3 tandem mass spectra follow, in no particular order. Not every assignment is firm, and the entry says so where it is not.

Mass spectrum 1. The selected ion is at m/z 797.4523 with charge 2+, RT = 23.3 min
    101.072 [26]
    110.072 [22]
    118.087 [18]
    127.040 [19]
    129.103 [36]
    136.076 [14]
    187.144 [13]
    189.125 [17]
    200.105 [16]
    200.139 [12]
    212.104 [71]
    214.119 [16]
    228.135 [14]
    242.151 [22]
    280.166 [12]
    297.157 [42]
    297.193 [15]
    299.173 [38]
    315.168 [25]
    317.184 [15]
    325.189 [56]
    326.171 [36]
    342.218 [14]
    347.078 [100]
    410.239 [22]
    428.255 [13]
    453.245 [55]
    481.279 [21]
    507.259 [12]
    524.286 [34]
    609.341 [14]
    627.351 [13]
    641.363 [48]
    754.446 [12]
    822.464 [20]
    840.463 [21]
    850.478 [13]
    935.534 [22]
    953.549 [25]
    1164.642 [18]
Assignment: GGVTIAQGGVLPNIQAV
Confidence: confident
Runners-up: n/a
Explained intensity: 55%
Peak assignments:
| m/z | ion |
|---|---|
| 101.072 | immonium Q |
| 118.087 | y(1) |
| 189.125 | y(2) |
| 214.119 | b(3) |
| 297.157 | b(4)-H2O |
| 299.173 | y(3)-H2O |
| 315.168 | b(4) |
| 317.184 | y(3) |
| 325.189 | internal LPN |
| 410.239 | b(5)-H2O |
| 428.255 | b(5) |
| 453.245 | internal PNIQ |
| 481.279 | b(6)-H2O |
| 524.286 | internal PNIQA |
| 609.341 | b(7)-H2O |
| 627.351 | b(7) |
| 641.363 | y(6) |
| 754.446 | y(7) |
| 840.463 | b(10) |
| 935.534 | b(11)-H2O |
| 953.549 | b(11) |
| 1164.642 | b(13) |

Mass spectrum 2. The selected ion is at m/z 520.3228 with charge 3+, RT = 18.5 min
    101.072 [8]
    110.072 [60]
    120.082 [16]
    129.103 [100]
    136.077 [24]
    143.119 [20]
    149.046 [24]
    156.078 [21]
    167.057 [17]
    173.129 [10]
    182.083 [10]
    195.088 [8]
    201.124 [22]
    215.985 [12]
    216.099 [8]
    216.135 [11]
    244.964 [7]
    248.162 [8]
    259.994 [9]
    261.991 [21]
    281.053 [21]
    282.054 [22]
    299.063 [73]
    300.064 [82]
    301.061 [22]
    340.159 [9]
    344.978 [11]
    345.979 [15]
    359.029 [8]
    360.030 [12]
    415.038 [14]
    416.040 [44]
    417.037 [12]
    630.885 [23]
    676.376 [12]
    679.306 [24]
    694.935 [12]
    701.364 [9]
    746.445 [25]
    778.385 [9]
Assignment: GLKSLVSKGTLVQTK
Confidence: leaning
Runners-up: GIKSLVSKGTLVQTK [doubtful]
Peak assignments, assuming the first:
| m/z | ion |
|---|---|
| 101.072 | immonium Q |
| 129.103 | y(1)-H2O |
| 143.119 | a(2) |
| 248.162 | y(2) |
| 630.885 | y(12)++ |
| 694.935 | y(13)++ |
| 746.445 | y(7) |

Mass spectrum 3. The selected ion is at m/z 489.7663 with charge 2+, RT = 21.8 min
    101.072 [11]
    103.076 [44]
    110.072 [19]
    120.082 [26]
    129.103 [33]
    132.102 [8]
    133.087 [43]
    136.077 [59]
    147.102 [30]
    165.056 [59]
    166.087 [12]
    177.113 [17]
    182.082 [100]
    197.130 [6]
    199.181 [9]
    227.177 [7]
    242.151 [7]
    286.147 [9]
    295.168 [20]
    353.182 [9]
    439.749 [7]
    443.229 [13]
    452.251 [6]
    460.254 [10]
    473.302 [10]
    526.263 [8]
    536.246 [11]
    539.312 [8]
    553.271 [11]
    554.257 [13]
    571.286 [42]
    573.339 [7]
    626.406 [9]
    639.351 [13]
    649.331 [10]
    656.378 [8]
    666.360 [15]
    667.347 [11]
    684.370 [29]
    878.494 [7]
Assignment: KENAQIIY
Confidence: fairly confident
Runners-up: n/a
Explained intensity: 47%
Peak assignments:
| m/z | ion |
|---|---|
| 101.072 | immonium Q |
| 136.077 | immonium Y |
| 182.082 | y(1) |
| 199.181 | internal II-CO |
| 227.177 | internal II |
| 242.151 | internal QI |
| 286.147 | b(5)++ |
| 295.168 | y(2) |
| 443.229 | b(4) |
| 553.271 | b(5)-H2O |
| 554.257 | b(5)-NH3 |
| 571.286 | b(5) |
| 656.378 | a(6) |
| 666.360 | b(6)-H2O |
| 667.347 | b(6)-NH3 |
| 684.370 | b(6) |

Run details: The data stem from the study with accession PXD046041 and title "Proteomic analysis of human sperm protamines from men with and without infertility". Sample from Homo sapiens. The sample: material: sperm; extract: acid-extracted protamines, gel bands of protamine 1 and 2. Enzyme used for proteolysis: chymotrypsin. The instrument in this experiment was Orbitrap Fusion Lumos.